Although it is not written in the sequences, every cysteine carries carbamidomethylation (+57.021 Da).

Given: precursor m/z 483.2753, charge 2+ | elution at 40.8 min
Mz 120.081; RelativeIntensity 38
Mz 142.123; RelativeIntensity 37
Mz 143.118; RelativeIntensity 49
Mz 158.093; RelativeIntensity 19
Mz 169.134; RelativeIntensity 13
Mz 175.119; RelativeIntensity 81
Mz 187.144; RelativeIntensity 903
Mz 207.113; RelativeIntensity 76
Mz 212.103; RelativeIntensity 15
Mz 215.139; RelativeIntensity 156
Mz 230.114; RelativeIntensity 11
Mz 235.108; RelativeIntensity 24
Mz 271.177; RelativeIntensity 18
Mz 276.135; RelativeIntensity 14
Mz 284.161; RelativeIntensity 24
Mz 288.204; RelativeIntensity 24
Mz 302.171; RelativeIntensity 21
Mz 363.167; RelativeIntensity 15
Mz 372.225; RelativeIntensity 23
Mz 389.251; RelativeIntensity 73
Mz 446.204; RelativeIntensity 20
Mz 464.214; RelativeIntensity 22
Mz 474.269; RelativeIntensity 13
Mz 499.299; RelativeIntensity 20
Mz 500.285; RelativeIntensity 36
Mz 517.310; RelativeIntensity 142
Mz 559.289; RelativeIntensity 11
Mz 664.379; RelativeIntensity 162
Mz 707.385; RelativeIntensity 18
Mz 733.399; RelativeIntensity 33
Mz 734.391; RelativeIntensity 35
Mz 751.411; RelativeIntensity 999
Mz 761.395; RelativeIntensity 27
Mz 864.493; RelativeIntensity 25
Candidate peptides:
1. TLSFQTLR	0.99
PTMs: none
Theoretical neutral mass: 964.5342 Da
Explained intensity: 95%
Backbone bonds with an ion: 7 of 7
Species: Homo sapiens
Precursor neutral mass: 964.536 Da
Residues whose order the peaks leave open: none
Labelled peaks:
imm F 120.081
y1-NH3 158.093
y1 175.119
a2 187.144
SF-CO internal 207.113
QT-H2O internal 212.103
b2 215.139
QT internal 230.114
SF internal 235.108
y2-NH3 271.177
FQ internal 276.135
b3-H2O 284.161
y2 288.204
b3 302.171
SFQ internal 363.167
y3-NH3 372.225
y3 389.251
SFQT internal 464.214
p-H2O^2 474.269
y4-H2O 499.299
y4-NH3 500.285
y4 517.310
b5-H2O 559.289
y5 664.379
y6-H2O 733.399
y6-NH3 734.391
y6 751.411
y7 864.493

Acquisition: Sample source (organism): Homo sapiens. How were the ions fragmented? By HCD.